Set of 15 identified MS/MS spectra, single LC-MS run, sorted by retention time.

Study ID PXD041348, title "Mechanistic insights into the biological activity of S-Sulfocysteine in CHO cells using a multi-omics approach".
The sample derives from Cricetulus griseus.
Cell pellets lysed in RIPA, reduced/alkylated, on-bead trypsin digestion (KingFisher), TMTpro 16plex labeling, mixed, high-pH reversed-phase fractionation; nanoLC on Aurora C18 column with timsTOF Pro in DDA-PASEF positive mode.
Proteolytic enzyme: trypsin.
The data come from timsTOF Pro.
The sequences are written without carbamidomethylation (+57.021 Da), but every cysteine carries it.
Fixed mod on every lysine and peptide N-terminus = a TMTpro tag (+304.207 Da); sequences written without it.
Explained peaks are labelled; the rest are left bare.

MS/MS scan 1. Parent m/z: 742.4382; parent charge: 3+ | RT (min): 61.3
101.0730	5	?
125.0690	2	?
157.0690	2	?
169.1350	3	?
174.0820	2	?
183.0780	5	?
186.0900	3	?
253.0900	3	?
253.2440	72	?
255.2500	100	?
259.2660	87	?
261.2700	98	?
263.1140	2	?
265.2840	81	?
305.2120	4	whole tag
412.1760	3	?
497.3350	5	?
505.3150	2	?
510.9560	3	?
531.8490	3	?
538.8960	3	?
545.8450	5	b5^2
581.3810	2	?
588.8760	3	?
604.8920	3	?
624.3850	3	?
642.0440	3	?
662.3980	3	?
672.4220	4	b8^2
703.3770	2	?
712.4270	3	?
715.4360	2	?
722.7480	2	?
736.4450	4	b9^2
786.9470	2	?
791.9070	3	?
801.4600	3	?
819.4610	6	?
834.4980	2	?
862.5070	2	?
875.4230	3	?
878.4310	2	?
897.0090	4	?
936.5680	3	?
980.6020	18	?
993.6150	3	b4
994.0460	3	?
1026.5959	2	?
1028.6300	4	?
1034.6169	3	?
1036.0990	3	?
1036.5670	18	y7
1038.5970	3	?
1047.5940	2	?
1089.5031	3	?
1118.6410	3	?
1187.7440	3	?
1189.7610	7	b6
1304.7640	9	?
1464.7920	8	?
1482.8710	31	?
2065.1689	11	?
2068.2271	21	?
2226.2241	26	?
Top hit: AQGKPVPGQESSK - 90%
Precursor mass error: -3.1 ppm | Precursor neutral mass: 2224.293 Da

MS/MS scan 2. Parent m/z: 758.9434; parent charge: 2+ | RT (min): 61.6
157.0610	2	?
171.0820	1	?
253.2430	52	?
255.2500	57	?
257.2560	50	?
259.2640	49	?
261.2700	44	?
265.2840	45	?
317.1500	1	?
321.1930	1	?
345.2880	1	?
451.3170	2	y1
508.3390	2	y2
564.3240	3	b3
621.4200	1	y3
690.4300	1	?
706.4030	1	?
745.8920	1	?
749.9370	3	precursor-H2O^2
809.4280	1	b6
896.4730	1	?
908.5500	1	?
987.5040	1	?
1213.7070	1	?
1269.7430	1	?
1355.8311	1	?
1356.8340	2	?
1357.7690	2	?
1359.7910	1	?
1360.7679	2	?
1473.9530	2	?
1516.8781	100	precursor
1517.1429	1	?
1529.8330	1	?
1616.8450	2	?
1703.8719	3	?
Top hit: TSAASSSIGK - 90%
Precursor mass error: -2.1 ppm | Precursor neutral mass: 1515.872 Da

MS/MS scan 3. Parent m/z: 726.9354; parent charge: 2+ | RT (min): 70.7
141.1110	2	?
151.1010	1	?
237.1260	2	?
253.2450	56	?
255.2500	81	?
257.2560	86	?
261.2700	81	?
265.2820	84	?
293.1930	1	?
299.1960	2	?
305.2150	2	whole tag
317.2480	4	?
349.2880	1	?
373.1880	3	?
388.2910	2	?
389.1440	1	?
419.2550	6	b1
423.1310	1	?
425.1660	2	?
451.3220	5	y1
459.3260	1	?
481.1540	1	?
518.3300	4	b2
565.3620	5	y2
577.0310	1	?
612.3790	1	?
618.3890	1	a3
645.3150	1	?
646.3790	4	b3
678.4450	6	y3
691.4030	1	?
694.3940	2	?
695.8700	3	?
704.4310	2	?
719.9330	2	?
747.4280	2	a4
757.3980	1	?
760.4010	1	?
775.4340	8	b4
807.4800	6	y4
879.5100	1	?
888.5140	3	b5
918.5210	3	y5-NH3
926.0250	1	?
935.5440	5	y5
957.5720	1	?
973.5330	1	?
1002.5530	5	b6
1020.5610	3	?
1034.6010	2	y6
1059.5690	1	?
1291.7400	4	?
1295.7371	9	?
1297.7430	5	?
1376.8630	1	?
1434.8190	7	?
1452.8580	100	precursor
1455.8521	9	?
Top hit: NVQELNK - 90%
Precursor mass error: -2.1 ppm | Precursor neutral mass: 1451.856 Da

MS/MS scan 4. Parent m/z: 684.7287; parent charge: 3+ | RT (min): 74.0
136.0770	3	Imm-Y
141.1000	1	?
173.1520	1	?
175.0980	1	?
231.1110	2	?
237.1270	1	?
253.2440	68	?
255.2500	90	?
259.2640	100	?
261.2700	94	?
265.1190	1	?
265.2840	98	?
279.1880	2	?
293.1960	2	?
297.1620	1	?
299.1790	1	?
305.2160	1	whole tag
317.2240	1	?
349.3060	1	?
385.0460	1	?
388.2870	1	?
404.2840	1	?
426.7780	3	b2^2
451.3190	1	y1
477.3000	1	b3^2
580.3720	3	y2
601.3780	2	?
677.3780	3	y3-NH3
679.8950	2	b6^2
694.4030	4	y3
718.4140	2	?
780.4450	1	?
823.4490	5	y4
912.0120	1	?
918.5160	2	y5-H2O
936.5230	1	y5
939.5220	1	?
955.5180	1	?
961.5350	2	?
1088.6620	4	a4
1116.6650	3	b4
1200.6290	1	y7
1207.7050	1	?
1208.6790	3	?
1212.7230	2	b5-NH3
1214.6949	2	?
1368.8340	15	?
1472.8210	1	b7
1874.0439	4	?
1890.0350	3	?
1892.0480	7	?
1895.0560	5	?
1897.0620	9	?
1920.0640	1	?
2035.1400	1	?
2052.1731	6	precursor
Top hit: KDTYIENEK - 90%
Precursor mass error: -3.8 ppm | Precursor neutral mass: 2051.164 Da

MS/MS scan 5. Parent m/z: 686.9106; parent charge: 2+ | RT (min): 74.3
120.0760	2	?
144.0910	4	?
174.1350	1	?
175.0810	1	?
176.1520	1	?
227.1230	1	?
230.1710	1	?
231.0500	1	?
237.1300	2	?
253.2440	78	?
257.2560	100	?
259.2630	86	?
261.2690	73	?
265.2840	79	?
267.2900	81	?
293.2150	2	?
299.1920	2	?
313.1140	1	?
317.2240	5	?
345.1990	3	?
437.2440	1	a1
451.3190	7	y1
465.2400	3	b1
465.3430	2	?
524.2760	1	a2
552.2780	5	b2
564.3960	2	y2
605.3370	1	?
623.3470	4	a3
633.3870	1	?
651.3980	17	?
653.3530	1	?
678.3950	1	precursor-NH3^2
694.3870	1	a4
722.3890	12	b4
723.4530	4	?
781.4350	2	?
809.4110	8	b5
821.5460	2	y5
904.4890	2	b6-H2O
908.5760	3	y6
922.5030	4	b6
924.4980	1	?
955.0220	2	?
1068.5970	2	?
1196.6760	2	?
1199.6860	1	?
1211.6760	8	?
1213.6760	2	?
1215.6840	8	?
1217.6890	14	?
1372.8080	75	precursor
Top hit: CSVASIK - 90%
Precursor mass error: +1.8 ppm | Precursor neutral mass: 1371.807 Da

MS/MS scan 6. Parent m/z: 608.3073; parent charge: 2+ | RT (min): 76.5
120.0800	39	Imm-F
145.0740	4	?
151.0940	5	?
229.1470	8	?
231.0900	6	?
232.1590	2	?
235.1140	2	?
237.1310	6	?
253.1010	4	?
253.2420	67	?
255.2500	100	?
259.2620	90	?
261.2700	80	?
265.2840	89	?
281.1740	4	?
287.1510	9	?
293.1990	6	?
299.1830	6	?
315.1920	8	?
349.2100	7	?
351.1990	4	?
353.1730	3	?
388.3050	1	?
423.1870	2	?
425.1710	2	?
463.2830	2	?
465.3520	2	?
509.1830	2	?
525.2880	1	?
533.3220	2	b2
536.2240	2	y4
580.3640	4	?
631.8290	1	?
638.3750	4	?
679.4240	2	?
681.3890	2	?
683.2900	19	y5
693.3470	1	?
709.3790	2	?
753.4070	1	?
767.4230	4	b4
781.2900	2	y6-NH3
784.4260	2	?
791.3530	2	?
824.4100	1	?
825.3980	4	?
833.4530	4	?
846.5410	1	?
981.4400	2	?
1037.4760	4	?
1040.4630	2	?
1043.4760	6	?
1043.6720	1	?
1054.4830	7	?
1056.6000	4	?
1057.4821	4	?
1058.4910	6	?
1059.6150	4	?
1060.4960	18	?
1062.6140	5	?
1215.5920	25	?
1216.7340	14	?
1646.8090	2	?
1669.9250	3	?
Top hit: LDFSCNR - 90%
Precursor mass error: -3.1 ppm | Precursor neutral mass: 1214.600 Da

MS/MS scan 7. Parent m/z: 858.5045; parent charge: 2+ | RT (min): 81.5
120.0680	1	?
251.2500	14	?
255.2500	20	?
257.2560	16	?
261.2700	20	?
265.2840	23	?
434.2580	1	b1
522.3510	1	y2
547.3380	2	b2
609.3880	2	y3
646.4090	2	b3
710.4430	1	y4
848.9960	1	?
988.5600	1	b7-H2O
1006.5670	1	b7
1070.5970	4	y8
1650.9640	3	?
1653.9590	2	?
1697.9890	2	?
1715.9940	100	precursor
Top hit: EIVSSSVTSAK - 90%
Precursor mass error: -1.0 ppm | Precursor neutral mass: 1714.994 Da

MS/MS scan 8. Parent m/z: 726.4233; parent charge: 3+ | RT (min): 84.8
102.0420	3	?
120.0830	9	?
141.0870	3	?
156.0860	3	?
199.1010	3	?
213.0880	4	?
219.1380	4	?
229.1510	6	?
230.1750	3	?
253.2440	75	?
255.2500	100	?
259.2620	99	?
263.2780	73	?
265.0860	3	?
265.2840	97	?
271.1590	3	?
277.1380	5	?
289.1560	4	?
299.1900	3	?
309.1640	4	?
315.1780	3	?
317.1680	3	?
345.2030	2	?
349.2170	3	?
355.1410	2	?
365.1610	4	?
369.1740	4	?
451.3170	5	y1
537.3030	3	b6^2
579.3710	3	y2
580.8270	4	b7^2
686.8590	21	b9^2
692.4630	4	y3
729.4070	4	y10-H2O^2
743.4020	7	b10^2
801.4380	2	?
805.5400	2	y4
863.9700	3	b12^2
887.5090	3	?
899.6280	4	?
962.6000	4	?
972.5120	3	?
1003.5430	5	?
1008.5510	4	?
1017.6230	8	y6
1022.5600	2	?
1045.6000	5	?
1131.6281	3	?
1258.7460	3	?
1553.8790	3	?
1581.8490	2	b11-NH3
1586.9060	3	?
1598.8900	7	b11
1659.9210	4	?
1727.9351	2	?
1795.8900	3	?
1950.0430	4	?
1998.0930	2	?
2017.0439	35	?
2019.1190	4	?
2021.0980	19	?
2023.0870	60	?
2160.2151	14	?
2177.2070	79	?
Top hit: RLQENQSPDLLQK - 90%
Precursor mass error: +0.9 ppm | Precursor neutral mass: 2176.248 Da

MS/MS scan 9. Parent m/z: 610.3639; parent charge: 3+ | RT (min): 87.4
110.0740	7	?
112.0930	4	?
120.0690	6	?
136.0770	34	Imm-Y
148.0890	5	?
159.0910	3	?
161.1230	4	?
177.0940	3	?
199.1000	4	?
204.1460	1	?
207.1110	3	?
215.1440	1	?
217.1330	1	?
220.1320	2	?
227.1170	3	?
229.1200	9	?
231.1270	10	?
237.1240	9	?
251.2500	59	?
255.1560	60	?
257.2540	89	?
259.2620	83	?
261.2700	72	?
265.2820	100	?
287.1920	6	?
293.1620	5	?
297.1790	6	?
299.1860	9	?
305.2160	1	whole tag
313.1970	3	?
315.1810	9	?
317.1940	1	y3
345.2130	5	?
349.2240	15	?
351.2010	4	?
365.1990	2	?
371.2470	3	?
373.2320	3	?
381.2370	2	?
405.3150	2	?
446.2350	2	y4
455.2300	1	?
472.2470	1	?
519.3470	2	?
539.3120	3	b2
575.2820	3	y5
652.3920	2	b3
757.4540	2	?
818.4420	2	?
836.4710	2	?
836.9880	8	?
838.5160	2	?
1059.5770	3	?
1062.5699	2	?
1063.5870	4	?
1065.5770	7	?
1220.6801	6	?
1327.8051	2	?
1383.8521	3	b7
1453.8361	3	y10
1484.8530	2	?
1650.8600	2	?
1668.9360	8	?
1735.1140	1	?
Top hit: AYLLGKEEAAR - 90%
Precursor mass error: -0.3 ppm | Precursor neutral mass: 1828.070 Da

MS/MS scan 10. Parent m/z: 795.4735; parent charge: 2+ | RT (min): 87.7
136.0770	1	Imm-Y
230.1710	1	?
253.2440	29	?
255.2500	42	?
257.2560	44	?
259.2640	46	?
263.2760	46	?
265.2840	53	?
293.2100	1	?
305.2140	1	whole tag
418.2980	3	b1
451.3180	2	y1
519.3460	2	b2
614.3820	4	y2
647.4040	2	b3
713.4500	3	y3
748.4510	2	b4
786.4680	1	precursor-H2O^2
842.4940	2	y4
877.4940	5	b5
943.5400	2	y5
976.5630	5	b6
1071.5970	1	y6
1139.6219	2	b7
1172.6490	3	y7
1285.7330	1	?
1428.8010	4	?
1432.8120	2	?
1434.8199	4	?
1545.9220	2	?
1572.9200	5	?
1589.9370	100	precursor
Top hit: LTQTEVYK - 90%
Precursor mass error: +0.2 ppm | Precursor neutral mass: 1588.932 Da

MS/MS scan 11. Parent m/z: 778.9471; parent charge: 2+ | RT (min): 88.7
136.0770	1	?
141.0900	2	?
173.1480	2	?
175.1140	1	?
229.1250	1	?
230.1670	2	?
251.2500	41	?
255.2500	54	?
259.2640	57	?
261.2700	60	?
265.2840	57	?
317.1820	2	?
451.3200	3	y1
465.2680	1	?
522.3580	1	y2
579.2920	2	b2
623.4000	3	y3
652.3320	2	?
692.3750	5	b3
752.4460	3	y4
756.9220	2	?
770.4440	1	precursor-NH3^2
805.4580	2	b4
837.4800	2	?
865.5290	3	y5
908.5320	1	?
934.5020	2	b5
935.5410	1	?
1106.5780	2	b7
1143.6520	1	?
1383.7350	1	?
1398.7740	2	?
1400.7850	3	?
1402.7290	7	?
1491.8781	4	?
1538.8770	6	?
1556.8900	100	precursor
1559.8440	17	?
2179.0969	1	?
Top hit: NCLLETAK - 90%
Precursor mass error: -5.9 ppm | Precursor neutral mass: 1555.880 Da

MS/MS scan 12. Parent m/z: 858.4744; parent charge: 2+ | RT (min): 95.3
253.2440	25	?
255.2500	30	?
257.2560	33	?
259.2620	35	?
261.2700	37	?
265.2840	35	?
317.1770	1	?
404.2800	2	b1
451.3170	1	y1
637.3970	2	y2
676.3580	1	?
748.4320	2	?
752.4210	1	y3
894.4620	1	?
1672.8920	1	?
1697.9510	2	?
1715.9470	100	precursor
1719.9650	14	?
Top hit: VTSGVSEDWK - 90%
Precursor mass error: -2.6 ppm | Precursor neutral mass: 1714.934 Da

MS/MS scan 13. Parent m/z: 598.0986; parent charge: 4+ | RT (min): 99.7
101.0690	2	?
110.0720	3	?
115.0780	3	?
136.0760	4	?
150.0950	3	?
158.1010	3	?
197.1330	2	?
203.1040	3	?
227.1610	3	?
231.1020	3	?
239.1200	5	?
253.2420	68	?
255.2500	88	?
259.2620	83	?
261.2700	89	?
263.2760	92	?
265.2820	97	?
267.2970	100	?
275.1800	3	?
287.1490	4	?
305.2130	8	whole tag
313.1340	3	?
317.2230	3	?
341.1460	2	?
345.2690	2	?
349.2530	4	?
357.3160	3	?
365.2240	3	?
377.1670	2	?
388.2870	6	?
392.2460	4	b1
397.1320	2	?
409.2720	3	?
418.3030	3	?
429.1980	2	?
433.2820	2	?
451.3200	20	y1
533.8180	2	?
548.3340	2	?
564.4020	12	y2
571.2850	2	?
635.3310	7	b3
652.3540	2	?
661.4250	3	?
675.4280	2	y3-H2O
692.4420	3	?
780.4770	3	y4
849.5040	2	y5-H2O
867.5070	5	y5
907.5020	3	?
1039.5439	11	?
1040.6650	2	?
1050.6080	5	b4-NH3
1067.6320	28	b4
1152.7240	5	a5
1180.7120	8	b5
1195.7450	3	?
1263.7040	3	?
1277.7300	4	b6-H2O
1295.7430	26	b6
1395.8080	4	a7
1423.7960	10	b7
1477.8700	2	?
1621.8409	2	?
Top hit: SQDKLDQVSSEIK - 99%
Precursor mass error: -1.2 ppm | Precursor neutral mass: 2388.365 Da

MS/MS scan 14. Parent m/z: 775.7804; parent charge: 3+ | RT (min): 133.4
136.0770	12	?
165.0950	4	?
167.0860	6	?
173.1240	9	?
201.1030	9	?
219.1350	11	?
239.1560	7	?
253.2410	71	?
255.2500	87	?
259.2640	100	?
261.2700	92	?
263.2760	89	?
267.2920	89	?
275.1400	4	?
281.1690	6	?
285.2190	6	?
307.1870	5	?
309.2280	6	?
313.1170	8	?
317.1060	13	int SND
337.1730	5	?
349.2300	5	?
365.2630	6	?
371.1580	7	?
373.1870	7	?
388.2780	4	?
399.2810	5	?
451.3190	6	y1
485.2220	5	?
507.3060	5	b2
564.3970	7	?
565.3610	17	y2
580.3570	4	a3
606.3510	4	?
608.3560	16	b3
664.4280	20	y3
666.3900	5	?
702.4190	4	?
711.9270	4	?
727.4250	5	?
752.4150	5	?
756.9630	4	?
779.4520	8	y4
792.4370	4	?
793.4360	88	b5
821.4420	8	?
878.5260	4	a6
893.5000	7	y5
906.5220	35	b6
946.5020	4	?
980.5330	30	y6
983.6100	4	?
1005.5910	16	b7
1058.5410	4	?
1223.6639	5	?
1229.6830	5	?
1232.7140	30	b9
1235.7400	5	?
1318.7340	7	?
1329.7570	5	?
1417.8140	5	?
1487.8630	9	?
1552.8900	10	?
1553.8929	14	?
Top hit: TTTGQIVNLLSNDVNK - 99%
Precursor mass error: -0.1 ppm | Precursor neutral mass: 2324.319 Da

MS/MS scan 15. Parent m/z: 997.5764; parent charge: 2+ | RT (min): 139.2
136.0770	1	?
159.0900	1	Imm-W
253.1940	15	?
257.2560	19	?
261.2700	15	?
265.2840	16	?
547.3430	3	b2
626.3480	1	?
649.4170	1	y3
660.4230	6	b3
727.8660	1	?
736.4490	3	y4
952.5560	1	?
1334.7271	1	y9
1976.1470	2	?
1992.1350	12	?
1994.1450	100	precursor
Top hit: EILPSIWDSPTK - 90%
Precursor mass error: +0.1 ppm | Precursor neutral mass: 1993.138 Da